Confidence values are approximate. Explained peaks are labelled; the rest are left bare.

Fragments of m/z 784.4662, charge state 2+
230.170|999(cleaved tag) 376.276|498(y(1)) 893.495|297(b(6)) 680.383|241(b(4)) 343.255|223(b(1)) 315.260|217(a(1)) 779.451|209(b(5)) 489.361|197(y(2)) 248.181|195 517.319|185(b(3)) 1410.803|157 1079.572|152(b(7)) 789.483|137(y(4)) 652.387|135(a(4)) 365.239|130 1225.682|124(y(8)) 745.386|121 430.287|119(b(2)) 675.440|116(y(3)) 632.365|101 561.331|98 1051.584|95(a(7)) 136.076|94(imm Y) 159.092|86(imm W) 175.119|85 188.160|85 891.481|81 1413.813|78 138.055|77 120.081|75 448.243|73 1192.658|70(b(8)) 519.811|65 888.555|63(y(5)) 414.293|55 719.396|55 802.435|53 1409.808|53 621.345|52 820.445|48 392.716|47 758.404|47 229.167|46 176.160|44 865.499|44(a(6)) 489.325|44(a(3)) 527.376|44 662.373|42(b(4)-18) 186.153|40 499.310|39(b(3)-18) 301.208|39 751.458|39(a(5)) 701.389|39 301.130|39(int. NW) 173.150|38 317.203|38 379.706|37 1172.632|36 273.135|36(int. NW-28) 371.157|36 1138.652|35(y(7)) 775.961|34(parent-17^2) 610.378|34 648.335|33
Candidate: (tmt)-ISSYVNWIK(tmt) [high, 99%]
Modifications: a TMT 6/10/11-plex tag on the N-terminus and a TMT 6/10/11-plex tag on K9; Calculated mass: 1566.9176 Da; Error: +0.2 ppm; Matched intensity: 66%; Bonds covered: 8 of 8; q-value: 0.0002; Residues whose order the peaks leave open: none

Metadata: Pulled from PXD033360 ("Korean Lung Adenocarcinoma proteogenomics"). The sample analysed here came from Homo sapiens. Peptides were produced with trypsin as the protease. Mass spectrometer Q Exactive, fragmentation HCD.